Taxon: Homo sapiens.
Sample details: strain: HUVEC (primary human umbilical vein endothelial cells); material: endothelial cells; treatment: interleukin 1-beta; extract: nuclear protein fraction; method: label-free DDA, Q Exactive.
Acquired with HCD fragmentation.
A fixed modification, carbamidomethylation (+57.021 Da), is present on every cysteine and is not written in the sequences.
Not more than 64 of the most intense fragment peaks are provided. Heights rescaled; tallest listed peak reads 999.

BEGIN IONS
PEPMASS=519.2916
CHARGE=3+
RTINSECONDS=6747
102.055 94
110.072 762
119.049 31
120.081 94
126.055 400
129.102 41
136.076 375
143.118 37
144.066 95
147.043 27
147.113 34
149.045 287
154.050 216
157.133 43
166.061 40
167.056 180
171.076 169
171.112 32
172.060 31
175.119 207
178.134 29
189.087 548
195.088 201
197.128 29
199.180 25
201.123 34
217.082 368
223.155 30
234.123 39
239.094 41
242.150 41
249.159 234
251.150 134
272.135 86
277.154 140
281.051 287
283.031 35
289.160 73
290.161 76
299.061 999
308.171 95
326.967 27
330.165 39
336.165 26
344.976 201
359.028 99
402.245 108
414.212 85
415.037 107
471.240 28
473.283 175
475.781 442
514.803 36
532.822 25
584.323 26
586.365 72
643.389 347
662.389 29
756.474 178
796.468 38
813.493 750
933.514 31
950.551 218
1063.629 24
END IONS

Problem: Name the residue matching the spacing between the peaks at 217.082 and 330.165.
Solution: Gap of 113.083 observed, consistent with residue mass 113.084 for leucine or isoleucine (L/I).

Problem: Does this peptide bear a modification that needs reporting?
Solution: None to report.

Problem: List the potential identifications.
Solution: SEIYIHGLGLAINR, 99%

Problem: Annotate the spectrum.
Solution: 110.072 immonium H, 813.493 y8, 189.087 a2, 475.781 y9++, 136.076 immonium Y, 217.082 b2, 643.389 y6, 249.159 internal-IY-CO, 950.551 y9, 175.119 y1, 195.088 internal-HG, 756.474 y7, 473.283 y4, 277.154 internal-IY, 251.150 internal-IH, 402.245 y3, 308.171 internal-IHG, 102.055 immonium E, 272.135 y2-NH3, 414.212 internal-YIH, 289.160 y2, 586.365 y5, 242.150 internal-GLA, 330.165 b3, 796.468 y8-NH3, 143.118 internal-GL-CO, 171.112 internal-GL, 933.514 y9-NH3, 223.155 internal-IH-CO, 1063.629 y10

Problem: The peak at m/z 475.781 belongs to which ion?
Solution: m/z 475.781: y9++, the last 9 residues (HGLGLAINR), charge 2+.

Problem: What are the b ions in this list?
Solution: b2 and b3.